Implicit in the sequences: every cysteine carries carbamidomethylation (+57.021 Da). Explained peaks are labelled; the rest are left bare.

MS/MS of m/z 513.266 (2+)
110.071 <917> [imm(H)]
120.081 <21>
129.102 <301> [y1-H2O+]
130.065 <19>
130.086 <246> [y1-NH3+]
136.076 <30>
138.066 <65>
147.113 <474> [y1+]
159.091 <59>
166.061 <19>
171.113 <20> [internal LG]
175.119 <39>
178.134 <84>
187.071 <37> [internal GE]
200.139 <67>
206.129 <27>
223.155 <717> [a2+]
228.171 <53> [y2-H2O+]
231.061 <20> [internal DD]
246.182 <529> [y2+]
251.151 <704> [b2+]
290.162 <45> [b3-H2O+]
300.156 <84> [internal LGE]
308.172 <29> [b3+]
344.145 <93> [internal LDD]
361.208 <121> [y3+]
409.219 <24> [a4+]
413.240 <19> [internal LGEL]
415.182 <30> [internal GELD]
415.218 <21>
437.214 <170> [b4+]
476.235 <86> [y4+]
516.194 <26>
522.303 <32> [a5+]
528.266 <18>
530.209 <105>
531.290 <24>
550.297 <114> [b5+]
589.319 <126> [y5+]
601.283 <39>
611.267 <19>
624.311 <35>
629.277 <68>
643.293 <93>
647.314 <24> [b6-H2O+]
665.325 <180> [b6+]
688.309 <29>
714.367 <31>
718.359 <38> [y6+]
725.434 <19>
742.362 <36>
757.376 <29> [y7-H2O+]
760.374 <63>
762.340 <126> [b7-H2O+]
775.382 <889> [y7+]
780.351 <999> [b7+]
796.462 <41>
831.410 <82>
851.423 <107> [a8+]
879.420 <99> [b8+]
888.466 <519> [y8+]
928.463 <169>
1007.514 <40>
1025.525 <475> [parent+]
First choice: HLGELDDVK
Est. probability: 0.99
Other candidates: n/a
Modified residues: none
Formula: C44H72N12O16
Calculated monoisotopic mass: 1024.5189 Da
Explained intensity: 86%
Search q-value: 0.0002

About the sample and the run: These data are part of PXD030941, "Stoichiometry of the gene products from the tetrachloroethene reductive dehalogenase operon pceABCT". Proteolysis was carried out with trypsin. Instrument = Orbitrap Exploris 480.